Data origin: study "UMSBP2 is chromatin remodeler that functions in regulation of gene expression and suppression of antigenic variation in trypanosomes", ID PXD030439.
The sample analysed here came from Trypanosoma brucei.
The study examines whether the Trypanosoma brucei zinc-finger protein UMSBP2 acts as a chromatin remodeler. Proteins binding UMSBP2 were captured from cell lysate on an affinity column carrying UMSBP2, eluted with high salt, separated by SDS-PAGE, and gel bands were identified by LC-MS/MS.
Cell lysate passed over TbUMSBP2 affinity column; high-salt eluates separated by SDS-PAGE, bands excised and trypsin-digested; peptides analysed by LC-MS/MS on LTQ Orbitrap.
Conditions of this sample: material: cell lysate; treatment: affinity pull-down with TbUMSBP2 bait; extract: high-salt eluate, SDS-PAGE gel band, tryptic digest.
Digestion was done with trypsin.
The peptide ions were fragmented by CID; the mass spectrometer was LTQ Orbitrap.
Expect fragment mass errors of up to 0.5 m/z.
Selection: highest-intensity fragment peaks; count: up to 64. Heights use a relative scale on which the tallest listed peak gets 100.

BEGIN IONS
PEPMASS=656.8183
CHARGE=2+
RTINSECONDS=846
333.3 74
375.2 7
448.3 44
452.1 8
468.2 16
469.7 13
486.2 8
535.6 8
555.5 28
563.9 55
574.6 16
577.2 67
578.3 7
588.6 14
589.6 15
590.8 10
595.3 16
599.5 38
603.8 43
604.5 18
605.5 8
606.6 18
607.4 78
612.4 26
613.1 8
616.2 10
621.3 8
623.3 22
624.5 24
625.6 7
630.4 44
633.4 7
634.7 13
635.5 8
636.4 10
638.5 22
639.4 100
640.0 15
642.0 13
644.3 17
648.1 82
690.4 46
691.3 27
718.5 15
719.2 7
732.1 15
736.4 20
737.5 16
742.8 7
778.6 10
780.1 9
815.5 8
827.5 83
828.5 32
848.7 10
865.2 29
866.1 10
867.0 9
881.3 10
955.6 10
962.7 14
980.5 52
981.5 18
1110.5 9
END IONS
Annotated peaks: 333.3 -> y3 +GTR, 448.3 -> y4 +D, 577.2 -> y5 +E, 690.4 -> y6 +L, 827.5 -> y7 +H, 955.6 -> y8 +Q, 535.6 -> y9^2+ +N, 563.9 -> y10^2+ +G, 607.4 -> y11^2+ +S, 486.2 -> b5, 623.3 -> b6 +H, 736.4 -> b7 +L, 980.5 -> b9 +ED, 595.3 -> a6, 648.1 -> parent-H2O^2+, 578.3 -> y5 13C, 828.5 -> y7 13C, 981.5 -> b9 13C
Candidate peptides: {"VSGNQHLEDGTR": "confident"}
Mods: none
Formula: C52H85N19O21
Monoisotopic mass: 1311.6167 Da
Bonds covered: 9 of 11
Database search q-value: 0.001
Taxon: Trypanosoma brucei
Neutral mass: 1311.622 Da